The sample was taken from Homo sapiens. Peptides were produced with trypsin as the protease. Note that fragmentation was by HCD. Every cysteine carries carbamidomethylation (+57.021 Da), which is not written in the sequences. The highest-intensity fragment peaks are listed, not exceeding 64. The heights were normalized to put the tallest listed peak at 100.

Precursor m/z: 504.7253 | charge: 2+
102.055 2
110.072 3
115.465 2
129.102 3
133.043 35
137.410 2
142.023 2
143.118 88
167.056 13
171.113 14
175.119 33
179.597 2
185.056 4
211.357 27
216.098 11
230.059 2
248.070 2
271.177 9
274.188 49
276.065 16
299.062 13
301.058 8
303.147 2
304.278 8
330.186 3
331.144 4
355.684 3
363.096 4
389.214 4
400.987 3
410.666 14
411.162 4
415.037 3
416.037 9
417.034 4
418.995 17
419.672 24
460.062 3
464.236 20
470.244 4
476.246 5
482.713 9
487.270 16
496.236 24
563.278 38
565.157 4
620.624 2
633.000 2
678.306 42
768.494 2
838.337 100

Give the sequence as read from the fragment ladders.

For precursor m/z 504.7253 and charge 2+: neutral mass 1007.436 Da.

Start at 19.018 (water plus a proton) and follow the y series from the C-terminus:
y1 175.119: +156.101 = R
y2 274.188: +99.069 = V
y3 389.214: +115.026 = D
y4 476.246: +87.032 = S
y5 563.278: +87.032 = S
y6 678.306: +115.028 = maybe D
y7 838.337: +160.031 = C(+57.02)
From the last y ion to the whole peptide (MH+): 170.11 = a gap consistent with A + V, or G + L/I

b series, read from the N-terminus, beginning at a proton (1.007):
b2 171.113: +170.106 = a gap consistent with A + V, or G + L/I
b3 331.144: +160.031 = C(+57.02)

Together the steps give [170.106]C[115.028]SSDVR, with each open stretch written as its mass.

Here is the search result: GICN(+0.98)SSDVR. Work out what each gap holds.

170.106 = GI (calculated 170.106)
115.028 = N(+0.98) (calculated 115.027)
Total: 1007.434 Da calculated, 1007.436 Da from the precursor.

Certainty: confident
Fragment annotation:
133.043	imm C(cam)
143.118	a2
171.113	b2
175.119	y1
248.070	int(CN(+0.98)-CO)
274.188	y2
276.065	int(CN(+0.98))
303.147	a3
331.144	b3
363.096	int(CN(+0.98)S)
389.214	y3
410.666	y7-H2O^2
411.162	y7-NH3^2
419.672	y7^2
476.246	y4
563.278	y5
678.306	y6
838.337	y7